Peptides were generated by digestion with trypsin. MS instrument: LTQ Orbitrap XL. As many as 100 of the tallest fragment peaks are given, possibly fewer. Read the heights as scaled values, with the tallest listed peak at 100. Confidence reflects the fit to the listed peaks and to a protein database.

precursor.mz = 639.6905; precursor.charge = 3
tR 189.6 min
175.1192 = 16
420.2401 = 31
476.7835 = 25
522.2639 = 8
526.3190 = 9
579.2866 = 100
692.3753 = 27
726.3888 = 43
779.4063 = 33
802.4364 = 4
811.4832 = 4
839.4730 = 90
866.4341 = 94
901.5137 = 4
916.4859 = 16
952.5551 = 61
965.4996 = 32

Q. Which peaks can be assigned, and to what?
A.
y1	175.1192
y4	522.2639
y5	579.2866
y6	692.3753
y7	779.4063
y8	866.4341
y9	965.4996
b8	726.3888
b9	839.4730
b9 2+	420.2401
b10	952.5551
b10 2+	476.7835
b11 2+	526.3190
a9	811.4832

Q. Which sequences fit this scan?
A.
* LRPSGASGLLVSSLGAFER: secure

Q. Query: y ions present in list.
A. y1, y4, y5, y6, y7, y8 and y9.

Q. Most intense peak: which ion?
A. The peak at m/z 579.2866 is the ion y5, which here means the last 5 residues (GAFER), charge 1+.

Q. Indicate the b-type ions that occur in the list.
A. b8, b9, b10 and b11.

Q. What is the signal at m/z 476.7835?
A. Assignment for m/z 476.7835: b10 2+, i.e. the first 10 residues (LRPSGASGLL), charge 2+.